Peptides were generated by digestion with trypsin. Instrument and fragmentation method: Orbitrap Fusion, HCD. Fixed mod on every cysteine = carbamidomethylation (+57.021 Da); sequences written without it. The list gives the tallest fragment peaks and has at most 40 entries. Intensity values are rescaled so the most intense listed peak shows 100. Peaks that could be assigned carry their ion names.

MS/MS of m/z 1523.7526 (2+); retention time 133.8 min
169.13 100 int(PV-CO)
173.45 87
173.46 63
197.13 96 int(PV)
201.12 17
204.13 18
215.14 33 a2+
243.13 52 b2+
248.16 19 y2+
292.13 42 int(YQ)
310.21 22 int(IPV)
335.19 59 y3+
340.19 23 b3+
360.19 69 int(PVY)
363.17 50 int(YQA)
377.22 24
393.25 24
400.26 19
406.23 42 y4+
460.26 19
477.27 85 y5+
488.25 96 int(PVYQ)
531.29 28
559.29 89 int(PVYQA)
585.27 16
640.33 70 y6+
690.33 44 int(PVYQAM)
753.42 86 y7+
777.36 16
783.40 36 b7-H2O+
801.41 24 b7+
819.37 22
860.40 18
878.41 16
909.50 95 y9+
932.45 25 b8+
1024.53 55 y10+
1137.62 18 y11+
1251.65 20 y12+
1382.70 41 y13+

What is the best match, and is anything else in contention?
EIPVYQAMSTMLNSVMNIDGVLYAASTK
Estimated confidence: 99%

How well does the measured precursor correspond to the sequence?
The calculated m/z is 1523.7503, so the error is +1.5 ppm.

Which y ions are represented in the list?
y2, y3, y4, y5, y6, y7, y9, y10, y11, y12 and y13.

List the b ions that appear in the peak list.
b2, b3, b7 and b8.